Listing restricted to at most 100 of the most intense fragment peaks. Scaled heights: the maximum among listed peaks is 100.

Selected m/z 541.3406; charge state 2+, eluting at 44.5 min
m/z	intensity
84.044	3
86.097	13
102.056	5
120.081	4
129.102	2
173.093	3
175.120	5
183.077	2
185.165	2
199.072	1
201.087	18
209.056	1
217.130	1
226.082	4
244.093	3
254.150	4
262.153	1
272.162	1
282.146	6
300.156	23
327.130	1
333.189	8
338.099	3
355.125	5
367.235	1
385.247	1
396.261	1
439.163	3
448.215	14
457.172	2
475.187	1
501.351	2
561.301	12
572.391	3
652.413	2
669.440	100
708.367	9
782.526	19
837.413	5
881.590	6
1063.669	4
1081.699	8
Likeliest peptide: EAVIPAKVVR
How sure: very strong
Lower-ranked matches: nothing close
Modifications: none | Chemical formula: C49H88N14O13 | Calculated mass: 1080.6655 Da | Intensity explained: 67% | Backbone bonds with an ion: 6 of 9 | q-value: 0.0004 | Protein match: 3-hydroxy-3-methylglutaryl-coenzyme A reductase (HMGCR, P04035) | Protein positions: 709-718 | Observed mass: 1080.667 Da | Order taken from the database: E1-A2, K7-V9
Peak assignments: 84.044 imm(E-H2O); 86.097 imm(L/I); 102.056 a1; 173.093 a2; 175.120 y1; 183.077 b2-H2O; 201.087 b2; 272.162 a3; 282.146 b3-H2O; 300.156 b3; 396.261 int PAKV; 501.351 y4; 572.391 y5; 652.413 y6-NH3; 669.440 y6; 782.526 y7; 881.590 y8
Likely co-fragmented peptide: ENEFIDASR (2+), giving 244.093 b2; 262.153 y2; 333.189 y3; 448.215 y4; 561.301 y5; 708.367 y6; 837.413 y7

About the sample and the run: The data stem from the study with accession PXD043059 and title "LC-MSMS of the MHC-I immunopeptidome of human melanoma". The biological material was derived from Homo sapiens. Sample conditions: extract: MHC class I immunoprecipitated peptides. Note that the peptides were measured with no protease digestion. The spectra were recorded on orbitrap.